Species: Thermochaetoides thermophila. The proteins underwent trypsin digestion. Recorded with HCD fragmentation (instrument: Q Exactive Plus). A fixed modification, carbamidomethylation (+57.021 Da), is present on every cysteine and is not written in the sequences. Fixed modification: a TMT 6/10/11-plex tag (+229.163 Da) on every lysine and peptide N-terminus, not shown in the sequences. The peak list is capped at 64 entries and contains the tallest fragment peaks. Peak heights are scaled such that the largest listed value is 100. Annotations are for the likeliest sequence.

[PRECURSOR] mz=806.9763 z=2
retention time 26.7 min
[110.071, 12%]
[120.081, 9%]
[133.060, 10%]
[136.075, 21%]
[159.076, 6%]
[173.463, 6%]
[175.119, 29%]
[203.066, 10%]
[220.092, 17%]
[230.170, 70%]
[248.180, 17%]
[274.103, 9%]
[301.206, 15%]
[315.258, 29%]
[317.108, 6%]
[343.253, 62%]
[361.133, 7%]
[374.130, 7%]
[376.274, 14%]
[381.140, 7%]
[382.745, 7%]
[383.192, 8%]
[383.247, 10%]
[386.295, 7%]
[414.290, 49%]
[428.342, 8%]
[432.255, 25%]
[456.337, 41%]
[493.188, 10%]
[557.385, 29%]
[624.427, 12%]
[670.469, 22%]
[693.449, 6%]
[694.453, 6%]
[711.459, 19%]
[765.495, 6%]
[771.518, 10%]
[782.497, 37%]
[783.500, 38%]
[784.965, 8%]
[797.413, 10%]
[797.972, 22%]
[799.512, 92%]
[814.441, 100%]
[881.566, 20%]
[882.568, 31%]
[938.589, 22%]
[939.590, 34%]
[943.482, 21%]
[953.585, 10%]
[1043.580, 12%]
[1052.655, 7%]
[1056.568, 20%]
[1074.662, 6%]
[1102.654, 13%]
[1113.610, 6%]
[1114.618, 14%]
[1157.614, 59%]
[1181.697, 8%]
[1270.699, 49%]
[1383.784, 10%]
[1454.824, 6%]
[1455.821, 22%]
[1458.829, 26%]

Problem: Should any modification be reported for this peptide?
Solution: Negative.

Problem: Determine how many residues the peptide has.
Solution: 13 residues long.

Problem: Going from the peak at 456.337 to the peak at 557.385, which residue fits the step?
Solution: The difference is 101.048, which corresponds to threonine (T), residue mass 101.048.

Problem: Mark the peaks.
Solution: {"y1 +R": 175.12, "y4 +SAV": 432.26, "y8": 814.44, "y9 +E": 943.48, "y10 +L": 1056.57, "y11 +T": 1157.61, "y12 +I": 1270.70, "b1 +L": 343.25, "b2 +I": 456.34, "b3 +T": 557.39, "b4 +L": 670.47, "b5 +E": 799.51, "b7 +PG": 953.59, "b8 +V": 1052.66, "b9 +E": 1181.70, "y8-17": 797.41, "a1": 315.26, "a2": 428.34, "a5": 771.52, "parent-18^2": 797.97, "internal-SA": 159.08, "internal-EPGV": 383.19, "whole tag": 230.17}

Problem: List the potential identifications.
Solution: LITLEPGVESAVR - near certain, 99%

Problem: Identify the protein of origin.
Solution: Sorting nexin-4 (CTHT_0073420, G0SHU6, Chaetomium thermophilum), residues 277 to 289.

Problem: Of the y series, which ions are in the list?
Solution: y1, y4, y8, y9, y10, y11 and y12.